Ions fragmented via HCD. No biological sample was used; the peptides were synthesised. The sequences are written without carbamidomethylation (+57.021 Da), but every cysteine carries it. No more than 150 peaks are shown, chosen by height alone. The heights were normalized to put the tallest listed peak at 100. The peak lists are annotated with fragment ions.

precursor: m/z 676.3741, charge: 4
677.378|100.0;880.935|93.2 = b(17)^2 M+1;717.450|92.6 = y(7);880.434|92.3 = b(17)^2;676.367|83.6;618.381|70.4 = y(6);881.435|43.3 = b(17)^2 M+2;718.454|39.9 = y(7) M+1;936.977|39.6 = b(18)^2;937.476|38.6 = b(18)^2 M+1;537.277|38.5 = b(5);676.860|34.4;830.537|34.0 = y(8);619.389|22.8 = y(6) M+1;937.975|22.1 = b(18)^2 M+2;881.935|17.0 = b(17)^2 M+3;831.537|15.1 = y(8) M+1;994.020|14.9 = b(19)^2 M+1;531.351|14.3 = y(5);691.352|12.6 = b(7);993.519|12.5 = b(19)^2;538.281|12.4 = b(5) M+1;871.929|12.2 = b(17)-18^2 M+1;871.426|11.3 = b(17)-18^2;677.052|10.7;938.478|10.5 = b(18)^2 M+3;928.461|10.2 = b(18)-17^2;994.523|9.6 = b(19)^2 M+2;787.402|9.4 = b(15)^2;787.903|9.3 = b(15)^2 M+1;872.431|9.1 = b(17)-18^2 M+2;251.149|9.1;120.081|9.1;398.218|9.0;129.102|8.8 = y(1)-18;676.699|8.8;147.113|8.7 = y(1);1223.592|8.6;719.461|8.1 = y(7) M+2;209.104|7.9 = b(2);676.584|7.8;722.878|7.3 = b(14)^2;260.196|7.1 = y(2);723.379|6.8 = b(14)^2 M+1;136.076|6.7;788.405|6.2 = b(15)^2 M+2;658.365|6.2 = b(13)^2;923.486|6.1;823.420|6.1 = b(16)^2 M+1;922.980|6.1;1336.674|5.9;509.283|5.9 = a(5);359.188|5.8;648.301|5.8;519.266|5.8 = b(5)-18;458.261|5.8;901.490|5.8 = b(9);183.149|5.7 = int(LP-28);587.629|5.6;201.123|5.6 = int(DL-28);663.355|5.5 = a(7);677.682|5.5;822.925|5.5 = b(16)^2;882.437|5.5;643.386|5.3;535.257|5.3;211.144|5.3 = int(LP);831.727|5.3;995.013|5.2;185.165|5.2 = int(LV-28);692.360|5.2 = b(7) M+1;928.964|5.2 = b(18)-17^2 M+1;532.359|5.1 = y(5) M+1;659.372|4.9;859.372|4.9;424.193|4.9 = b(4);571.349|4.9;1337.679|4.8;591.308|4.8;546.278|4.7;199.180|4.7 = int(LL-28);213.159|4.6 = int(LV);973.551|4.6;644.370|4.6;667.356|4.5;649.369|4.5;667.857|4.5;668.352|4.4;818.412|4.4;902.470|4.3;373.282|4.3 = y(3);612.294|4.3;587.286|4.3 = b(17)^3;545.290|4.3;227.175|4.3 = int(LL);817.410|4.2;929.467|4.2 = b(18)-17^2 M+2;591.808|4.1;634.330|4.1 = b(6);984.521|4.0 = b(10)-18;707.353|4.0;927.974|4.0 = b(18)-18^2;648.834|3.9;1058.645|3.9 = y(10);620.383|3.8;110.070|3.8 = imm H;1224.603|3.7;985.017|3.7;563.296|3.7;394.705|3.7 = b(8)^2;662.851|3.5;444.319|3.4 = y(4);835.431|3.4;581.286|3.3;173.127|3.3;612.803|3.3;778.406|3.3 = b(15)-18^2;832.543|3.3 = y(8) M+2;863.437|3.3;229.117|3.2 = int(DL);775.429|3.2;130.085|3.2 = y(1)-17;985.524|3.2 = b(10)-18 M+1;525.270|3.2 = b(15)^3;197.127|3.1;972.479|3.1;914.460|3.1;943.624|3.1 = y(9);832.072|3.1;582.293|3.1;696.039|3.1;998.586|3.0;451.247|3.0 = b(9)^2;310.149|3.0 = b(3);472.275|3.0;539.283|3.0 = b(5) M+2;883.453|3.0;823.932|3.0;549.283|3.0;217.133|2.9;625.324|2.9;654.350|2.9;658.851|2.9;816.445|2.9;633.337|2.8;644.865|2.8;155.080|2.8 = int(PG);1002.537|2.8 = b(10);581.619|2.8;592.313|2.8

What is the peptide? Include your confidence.
AHTNLPGPLTKANEEADLLVSSALIK
Reliability: 0.99
Other possibilities: none found

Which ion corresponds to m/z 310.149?
m/z 310.149: b(3), the first 3 residues (AHT), charge 1+.

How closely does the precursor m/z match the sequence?
Theory gives m/z 676.3735; the error is then +0.8 ppm.

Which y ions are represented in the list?
y1, y2, y3, y4, y5, y6, y7, y8, y9 and y10.